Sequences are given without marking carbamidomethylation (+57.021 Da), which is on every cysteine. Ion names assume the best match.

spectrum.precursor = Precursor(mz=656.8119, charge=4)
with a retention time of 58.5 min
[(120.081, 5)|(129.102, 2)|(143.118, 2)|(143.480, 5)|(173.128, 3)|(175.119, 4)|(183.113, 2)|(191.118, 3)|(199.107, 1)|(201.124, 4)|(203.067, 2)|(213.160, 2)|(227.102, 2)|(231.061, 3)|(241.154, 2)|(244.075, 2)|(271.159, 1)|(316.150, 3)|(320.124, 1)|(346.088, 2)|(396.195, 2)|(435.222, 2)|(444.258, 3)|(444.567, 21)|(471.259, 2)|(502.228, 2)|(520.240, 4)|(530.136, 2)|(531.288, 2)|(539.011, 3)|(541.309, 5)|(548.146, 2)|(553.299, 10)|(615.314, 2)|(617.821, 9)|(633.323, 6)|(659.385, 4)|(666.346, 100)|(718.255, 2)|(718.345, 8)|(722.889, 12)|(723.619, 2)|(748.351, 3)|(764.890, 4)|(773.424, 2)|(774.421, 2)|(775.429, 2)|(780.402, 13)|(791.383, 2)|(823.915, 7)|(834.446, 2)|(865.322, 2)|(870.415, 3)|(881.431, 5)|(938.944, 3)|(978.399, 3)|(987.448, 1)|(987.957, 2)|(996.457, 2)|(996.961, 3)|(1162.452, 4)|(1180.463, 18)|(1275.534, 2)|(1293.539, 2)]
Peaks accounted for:
175.119,y1 +R
444.258,y4 +PAT
541.309,y5 +P
271.159,y5++
553.299,y9++
617.821,y10++ +E
666.346,y11++ +P
444.567,y11+++
722.889,y12++ +L
780.402,y13++ +D
823.915,y14++ +S
881.431,y15++ +D
938.944,y16++ +D
996.457,y17++ +D
201.124,b2 +LS
316.150,b3 +D
520.240,b5 +FG
633.323,b6 +L
748.351,b7 +D
978.399,b9 +DD
1180.463,b11 +SD
1293.539,b12 +L
987.448,y17-H2O++
183.113,b2-H2O
502.228,b5-H2O
615.314,b6-H2O
1162.452,b11-H2O
1275.534,b12-H2O
173.128,a2
199.107,int PE-CO
203.067,int SD
227.102,int PE
231.061,int DD
320.124,int DFG
346.088,int DDD
791.383,int PEFNRF
120.081,immonium F
987.957,y17-H2O++ 13C
996.961,y17++ 13C
Match: LSDFGLDDDSDLPEFNRFPPATR (confident, 99%)
Modified residues: none; Calculated monoisotopic mass: 2623.2191 Da; Precursor mass error: -0.2 ppm; Bonds covered: 15 of 22; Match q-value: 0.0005; Precursor neutral mass: 2623.218 Da

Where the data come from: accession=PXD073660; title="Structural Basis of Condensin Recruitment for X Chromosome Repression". The sample derives from Caenorhabditis elegans. Experimental condition: treatment: BS3 cross-linking; dose: 0.5 mM BS3; extract: in-gel trypsin digest of cross-linked bands. Proteolytic enzyme: trypsin. MS used: Orbitrap Ascend.